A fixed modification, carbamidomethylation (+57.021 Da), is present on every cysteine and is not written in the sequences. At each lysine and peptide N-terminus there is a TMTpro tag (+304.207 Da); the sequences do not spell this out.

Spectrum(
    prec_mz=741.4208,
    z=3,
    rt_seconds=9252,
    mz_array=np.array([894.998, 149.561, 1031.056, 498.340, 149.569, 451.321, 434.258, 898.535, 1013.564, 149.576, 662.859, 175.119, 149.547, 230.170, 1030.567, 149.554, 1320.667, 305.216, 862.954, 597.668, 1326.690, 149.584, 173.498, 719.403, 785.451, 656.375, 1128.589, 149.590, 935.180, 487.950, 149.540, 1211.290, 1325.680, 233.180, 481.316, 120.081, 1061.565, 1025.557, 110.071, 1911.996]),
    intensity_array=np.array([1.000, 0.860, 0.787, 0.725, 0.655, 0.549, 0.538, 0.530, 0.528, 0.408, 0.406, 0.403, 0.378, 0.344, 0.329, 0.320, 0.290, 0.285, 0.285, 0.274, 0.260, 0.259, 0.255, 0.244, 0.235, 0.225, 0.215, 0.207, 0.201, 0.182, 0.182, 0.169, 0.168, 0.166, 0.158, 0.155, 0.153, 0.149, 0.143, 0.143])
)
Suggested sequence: EPMKDDITGEPLIR (firm, 99%)
Chemical formula: C85[13C]14H166N20[15N]4O30S
Calculated mass: 2221.2273 Da
Intensity explained: 40%
Bond coverage: 7 of 13
From protein: Adenylate kinase 2, mitochondrial (Ak2, Q9WTP6)
Residues: 161-174
Stretches of unproven order: P2-K4, T8-E10, P11-I13
Annotated peaks: y13 2+ (894.998) | y4 (498.340) | b1 (434.258) | y8 (898.535) | y9 (1013.564) | b6 2+ (662.859) | y1 (175.119) | tag ion (305.216) | b10 2+ (862.954) | b7 2+ (719.403) | y7 (785.451) | y10 (1128.589) | y4-NH3 (481.316)

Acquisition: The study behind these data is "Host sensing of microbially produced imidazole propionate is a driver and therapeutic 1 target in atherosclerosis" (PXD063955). In terms of species, the sample is from Mus musculus. The study tests whether the microbial metabolite imidazole propionate (ImP) drives atherosclerosis through the imidazoline-1 receptor in myeloid cells. Mouse bone marrow-derived macrophages and embryonic fibroblasts were treated in vitro with or without ImP (10 µM), with or without the receptor antagonist AGN192403, for 3 h, then analysed by proteomics and phosphoproteomics. Proteolysis: trypsin. Tandem mass spectra were obtained on Orbitrap Fusion by means of HCD fragmentation.